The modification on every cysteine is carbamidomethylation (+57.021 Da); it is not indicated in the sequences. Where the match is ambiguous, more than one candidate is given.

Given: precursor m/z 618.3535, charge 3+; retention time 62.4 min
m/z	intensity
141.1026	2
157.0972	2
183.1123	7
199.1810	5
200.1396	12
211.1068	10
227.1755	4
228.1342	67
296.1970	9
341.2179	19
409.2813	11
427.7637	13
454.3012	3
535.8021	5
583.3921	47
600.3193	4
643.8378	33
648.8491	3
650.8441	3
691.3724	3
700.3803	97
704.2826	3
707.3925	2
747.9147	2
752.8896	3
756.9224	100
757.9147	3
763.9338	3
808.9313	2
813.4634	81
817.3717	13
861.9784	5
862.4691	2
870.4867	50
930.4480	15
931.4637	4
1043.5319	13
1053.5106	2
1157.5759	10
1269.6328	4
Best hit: INIILSETDRDPLRVV
Confidence: very strong
Alternative assignments: nothing close
PTMs: none
Elemental formula: C81H141N23O26
Theoretical neutral mass: 1852.0418 Da
Mass error: -1.7 ppm
Cleavages seen: 9 of 15
Taxon: Mus musculus
Neutral mass: 1852.039 Da
Order not shown by the fragments: T8-D9, R10-D11, P12-V16
Fragment ions:
141.1026	2	n/a
157.0972	2	n/a
183.1123	7	n/a
199.1810	5	internal II-CO
200.1396	12	a2+
211.1068	10	b2-NH3+
227.1755	4	internal II
228.1342	67	b2+
296.1970	9	n/a
341.2179	19	b3+
409.2813	11	n/a
427.7637	13	y7++
454.3012	3	b4+
535.8021	5	y9++
583.3921	47	y5+
600.3193	4	y10++
643.8378	33	y11++
648.8491	3	n/a
650.8441	3	n/a
691.3724	3	y12-H2O++
700.3803	97	y12++
704.2826	3	n/a
707.3925	2	n/a
747.9147	2	y13-H2O++
752.8896	3	n/a
756.9224	100	y13++
757.9147	3	n/a
763.9338	3	n/a
808.9313	2	n/a
813.4634	81	y14++
817.3717	13	n/a
861.9784	5	y15-NH3++
862.4691	2	n/a
870.4867	50	y15++
930.4480	15	n/a
931.4637	4	n/a
1043.5319	13	n/a
1053.5106	2	n/a
1157.5759	10	n/a
1269.6328	4	y11-NH3+

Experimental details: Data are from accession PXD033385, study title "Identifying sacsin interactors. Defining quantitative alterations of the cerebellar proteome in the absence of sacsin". Species in the dataset: Homo sapiens and Mus musculus. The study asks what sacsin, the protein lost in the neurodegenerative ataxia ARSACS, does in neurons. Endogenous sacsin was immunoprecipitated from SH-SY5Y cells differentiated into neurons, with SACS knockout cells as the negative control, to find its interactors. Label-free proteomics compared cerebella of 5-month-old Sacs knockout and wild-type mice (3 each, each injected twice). Protease used: trypsin. Frag. method: HCD.